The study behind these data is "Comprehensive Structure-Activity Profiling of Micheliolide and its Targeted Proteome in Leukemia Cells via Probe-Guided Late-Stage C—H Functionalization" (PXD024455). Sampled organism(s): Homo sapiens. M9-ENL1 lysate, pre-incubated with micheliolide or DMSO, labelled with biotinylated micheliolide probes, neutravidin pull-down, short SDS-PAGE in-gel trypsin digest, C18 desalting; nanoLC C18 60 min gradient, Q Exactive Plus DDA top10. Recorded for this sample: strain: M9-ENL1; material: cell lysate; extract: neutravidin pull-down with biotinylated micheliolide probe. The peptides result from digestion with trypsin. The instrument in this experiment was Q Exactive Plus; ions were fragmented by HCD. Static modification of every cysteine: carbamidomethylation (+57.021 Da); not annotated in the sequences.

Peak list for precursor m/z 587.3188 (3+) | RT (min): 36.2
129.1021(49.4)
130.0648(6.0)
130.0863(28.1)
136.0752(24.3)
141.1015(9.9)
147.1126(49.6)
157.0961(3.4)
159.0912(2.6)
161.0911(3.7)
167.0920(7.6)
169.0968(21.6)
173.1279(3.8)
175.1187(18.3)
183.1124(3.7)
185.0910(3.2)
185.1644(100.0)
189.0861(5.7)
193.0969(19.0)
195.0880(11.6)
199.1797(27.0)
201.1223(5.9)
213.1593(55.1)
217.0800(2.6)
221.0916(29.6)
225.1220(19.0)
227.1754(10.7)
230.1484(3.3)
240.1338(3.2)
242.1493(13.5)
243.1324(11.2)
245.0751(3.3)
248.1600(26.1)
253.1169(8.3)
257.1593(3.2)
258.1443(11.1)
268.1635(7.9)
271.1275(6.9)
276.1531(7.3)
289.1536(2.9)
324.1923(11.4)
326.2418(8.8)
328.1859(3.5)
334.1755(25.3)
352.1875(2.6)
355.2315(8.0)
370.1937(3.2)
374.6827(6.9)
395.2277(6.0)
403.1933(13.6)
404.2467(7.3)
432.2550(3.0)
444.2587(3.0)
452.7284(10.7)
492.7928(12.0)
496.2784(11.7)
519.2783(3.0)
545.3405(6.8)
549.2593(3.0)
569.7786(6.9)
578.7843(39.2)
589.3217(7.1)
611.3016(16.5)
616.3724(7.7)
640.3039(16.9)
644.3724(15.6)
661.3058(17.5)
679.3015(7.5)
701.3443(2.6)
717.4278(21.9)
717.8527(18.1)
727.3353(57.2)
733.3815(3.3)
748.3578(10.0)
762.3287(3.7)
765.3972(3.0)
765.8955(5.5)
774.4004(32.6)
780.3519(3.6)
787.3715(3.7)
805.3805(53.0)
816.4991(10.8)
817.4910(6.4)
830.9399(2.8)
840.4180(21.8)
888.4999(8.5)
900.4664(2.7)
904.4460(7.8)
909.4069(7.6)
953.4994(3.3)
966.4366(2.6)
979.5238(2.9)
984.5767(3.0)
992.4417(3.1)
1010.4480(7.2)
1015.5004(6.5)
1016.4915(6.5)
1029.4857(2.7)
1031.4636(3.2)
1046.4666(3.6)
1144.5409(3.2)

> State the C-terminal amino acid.
It is lysine (K).

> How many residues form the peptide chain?
Length: 15 residues.

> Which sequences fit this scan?
VIILSLDRSDEDKEK 0.99

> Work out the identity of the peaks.
129.1021 = y1-H2O; 130.0863 = y1-NH3; 147.1126 = y1; 185.1644 = a2; 213.1593 = b2; 258.1443 = y2-H2O; 276.1531 = y2; 326.2418 = b3; 404.2467 = y3; 519.2783 = y4; 661.3058 = y11 2+; 717.8527 = y12 2+; 765.3972 = y13-H2O 2+; 765.8955 = y13-NH3 2+; 774.4004 = y13 2+; 830.9399 = y14 2+

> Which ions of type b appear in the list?
b2 and b3.